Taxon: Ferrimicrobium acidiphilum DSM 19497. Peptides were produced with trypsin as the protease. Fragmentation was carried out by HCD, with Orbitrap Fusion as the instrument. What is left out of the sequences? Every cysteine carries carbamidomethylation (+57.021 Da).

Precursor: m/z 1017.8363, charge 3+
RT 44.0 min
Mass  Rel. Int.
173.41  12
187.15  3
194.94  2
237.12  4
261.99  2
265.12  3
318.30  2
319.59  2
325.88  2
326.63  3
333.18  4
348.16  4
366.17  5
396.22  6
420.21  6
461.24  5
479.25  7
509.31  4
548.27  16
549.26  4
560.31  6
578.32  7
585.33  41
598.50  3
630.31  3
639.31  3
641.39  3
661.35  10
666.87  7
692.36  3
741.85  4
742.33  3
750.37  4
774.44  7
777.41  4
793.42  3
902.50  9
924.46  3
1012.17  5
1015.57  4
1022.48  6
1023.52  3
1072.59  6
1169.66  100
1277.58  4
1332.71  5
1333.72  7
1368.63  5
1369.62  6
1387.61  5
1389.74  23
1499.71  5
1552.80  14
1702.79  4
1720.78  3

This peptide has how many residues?
29 residues in total.

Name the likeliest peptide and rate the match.
TYTLVNTGSTSCTLYGYPGLQLLGASGQ(+0.98)K (confidence 0.95)

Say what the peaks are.
333.18: y3+
420.21: y4+
548.27: y6+
661.35: y7+
774.44: y8+
902.50: y9+
1015.57: y10+
1072.59: y11+
1169.66: y12+
585.33: y12++
1332.71: y13+
666.87: y13++
1389.74: y14+
1552.80: y15+
265.12: b2+
366.17: b3+
479.25: b4+
578.32: b5+
692.36: b6+
793.42: b7+
1499.71: b14+
348.16: b3-H2O+
461.24: b4-H2O+
560.31: b5-H2O+
1368.63: b13-H2O+
1702.79: b16-NH3+
237.12: a2+
1012.17: precursor-NH3+++
396.22: int PGLQ
1333.72: y13+ isotope
1369.62: b13-H2O+ isotope